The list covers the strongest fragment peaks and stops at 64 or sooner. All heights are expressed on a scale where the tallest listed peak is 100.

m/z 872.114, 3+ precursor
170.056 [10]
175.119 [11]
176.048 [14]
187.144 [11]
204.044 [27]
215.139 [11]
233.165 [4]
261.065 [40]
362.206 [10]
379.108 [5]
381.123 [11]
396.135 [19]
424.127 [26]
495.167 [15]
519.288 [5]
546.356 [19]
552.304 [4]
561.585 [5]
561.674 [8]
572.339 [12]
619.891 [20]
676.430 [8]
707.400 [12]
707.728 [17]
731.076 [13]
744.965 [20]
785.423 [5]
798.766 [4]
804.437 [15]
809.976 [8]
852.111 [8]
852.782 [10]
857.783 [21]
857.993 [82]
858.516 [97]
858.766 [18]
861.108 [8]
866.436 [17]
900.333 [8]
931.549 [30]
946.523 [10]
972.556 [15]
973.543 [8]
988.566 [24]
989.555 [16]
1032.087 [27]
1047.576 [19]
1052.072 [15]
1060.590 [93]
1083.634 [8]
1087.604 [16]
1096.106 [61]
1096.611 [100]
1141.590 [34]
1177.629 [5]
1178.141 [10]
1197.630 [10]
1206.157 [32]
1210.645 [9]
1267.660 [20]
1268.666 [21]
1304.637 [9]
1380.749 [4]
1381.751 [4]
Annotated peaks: 175.119: y1 | 176.048: a1 | 204.044: b1 | 261.065: b2 | 396.135: a3 | 424.127: b3 | 495.167: b4 | 546.356: y10 2+ | 619.891: y11 2+ | 676.430: y12 2+ | 731.076: y20 3+ | 744.965: y13 2+ | 804.437: y22 3+ | 857.993: y15 2+ | 866.436: precursor-NH3 3+ | 900.333: b8 | 931.549: y16 2+ | 988.566: y17 2+ | 1032.087: y18 2+ | 1052.072: y19-NH3 2+ | 1060.590: y19 2+ | 1087.604: y20-NH3 2+ | 1096.106: y20 2+ | 1096.611: y20 2+ M+1 | 1177.629: y21 2+ | 1178.141: y21 2+ M+1 | 1197.630: y22-NH3 2+ | 1206.157: y22 2+
Potential peptides:
1. (carb)-C(cam)GYAGSNFPEHIFPALVGRPIIR, 0.99
Modifications: carbamylation on the N-terminus and carbamidomethylation on C1
Elemental formula: C119H180N34O31S
Monoisotopic mass: 2613.3274 Da
Share of listed intensity explained: 62%
From protein: Actin-related protein 2 (ACTR2, P61160)
Measured neutral mass: 2613.320 Da

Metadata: This sample is of Homo sapiens origin. Recorded for this sample: strain: NB4; material: cells; medium: RPMI-1640; method: label-free nanoLC-MS/MS, Q Exactive, Top10 HCD. Proteins were digested with trypsin. Fragmentation type: HCD.